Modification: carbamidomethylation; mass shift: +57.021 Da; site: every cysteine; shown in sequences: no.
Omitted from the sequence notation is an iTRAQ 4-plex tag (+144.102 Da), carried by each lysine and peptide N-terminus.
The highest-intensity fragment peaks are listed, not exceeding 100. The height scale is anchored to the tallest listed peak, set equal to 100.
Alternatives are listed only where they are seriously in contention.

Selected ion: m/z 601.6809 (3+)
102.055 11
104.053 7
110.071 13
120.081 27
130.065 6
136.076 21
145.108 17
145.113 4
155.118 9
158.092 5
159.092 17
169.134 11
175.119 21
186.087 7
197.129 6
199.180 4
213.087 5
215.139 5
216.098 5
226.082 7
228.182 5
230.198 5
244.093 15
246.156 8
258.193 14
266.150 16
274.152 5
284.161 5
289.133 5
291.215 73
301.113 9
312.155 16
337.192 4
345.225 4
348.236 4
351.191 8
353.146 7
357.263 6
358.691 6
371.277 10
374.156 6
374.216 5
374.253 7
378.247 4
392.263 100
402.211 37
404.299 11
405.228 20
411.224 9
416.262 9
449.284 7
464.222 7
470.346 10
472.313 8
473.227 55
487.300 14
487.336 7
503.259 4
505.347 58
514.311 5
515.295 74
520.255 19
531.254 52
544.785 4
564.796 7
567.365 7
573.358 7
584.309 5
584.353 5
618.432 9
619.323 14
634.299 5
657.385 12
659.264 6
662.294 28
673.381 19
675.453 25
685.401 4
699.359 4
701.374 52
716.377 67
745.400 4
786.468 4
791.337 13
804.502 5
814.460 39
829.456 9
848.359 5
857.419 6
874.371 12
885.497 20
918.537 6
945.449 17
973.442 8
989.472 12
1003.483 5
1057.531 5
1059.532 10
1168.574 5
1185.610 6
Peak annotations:
y1: 291.22
y2: 392.26
y3: 505.35
y4: 618.43
y5: 675.45
y6: 804.50
y7: 918.54
b1: 274.15
b2: 402.21
b3: 515.30
b4: 701.37
b5: 814.46
b6: 885.50
b9: 1185.61
y2-H2O: 374.25
y3-H2O: 487.34
b9-NH3: 1168.57
a1: 246.16
a2: 374.22
a3: 487.30
a4: 673.38
a5: 786.47
internal NEG: 301.11
imm. E: 102.06
imm. W: 159.09
whole tag: 145.11
Top candidate: EQLWLANEGLITK (secure, 99%)
PTMs: only the fixed ones | Calculated mass: 1802.0182 Da | Mass error: +1.5 ppm | Backbone bonds with an ion: 12 of 12 | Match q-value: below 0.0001 | Source protein: Ras GTPase-activating-like protein IQGAP1 (Iqgap1, Q9JKF1) | Residues: 739-751 | Protein's organism: Mus musculus | Neutral mass: 1802.021 Da

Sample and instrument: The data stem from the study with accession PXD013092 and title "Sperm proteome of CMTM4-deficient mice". This one is from Mus musculus. Conditions of this sample: material: sperm; itraq mix: Cmtm4 knockout and wild type. The enzyme used for digestion was trypsin. Spectra from Q Exactive.